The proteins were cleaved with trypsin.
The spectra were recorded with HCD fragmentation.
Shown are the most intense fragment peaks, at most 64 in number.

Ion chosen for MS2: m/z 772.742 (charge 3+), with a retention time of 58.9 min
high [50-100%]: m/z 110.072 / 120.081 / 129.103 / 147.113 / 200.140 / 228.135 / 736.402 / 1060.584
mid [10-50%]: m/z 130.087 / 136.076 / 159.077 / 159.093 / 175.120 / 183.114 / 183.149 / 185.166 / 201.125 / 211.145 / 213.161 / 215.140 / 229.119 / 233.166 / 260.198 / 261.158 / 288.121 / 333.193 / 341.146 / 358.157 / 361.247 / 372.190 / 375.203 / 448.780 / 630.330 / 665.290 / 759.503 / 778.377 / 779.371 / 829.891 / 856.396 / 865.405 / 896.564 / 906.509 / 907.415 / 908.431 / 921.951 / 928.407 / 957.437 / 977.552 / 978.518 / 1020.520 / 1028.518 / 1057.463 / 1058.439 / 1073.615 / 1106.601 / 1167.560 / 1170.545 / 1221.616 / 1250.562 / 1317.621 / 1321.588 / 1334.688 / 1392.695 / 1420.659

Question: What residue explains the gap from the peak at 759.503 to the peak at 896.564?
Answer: The separation is 137.061, consistent with histidine (H) at residue mass 137.059.

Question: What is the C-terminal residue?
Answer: The residue is lysine (K).

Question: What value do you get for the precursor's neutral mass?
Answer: Subtract 1.00728 from the m/z and multiply the result by 3: 2315.204 Da.

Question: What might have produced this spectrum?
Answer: RYTEDIELDDAVHTAILTLK - 99%

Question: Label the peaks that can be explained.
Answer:
imm(H): 110.07
y1-18: 129.10
y1-17: 130.09
imm(Y): 136.08
y1: 147.11
y2: 260.20
y3: 361.25
y8^2+: 448.78
b5: 665.29
y7: 759.50
b6: 778.38
b13^2+: 779.37
b14^2+: 829.89
b15-18^2+: 856.40
b15^2+: 865.41
y8: 896.56
b7: 907.42
b16^2+: 921.95
b8: 1020.52
b10: 1250.56
b11: 1321.59
b12: 1420.66

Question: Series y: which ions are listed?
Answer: y1, y2, y3, y7 and y8.

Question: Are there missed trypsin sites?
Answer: 1 (after R1).

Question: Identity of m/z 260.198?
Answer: m/z 260.198: y2, the last 2 residues (LK), charge 1+.